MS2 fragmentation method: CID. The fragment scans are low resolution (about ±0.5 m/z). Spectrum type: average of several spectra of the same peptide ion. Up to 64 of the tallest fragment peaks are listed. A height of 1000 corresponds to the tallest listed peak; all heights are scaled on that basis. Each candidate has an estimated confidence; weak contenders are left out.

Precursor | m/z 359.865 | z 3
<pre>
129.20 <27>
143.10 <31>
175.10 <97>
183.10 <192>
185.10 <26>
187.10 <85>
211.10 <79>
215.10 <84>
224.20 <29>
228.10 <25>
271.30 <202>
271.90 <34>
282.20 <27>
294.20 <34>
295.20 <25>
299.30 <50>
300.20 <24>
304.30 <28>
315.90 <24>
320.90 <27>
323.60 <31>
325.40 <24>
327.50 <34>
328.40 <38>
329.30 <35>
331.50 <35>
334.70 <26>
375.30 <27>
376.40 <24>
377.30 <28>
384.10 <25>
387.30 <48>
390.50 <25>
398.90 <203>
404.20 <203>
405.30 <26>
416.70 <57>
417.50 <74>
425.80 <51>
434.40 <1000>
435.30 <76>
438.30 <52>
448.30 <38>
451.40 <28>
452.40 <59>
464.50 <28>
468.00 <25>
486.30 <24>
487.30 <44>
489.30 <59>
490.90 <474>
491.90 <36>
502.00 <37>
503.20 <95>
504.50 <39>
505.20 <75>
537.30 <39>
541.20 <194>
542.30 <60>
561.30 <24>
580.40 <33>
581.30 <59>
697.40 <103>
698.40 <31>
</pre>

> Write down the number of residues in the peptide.
It has 10 residues.

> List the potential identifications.
PLAVGVHNDR
Conf.: near certain
Could also be: -

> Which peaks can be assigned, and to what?
434.40 (y8^2) | 490.90 (y9^2) | 404.20 (y3) | 398.90 (y7^2) | 271.30 (y4^2) | 541.20 (y4) | 183.10 (a2) | 697.40 (y6) | 175.10 (y1) | 211.10 (b2) | 542.30 (y4 isotope) | 438.30 (b5) | 537.30 (b6) | 698.40 (y6 isotope) | 282.20 (b3) | 405.30 (y3 isotope)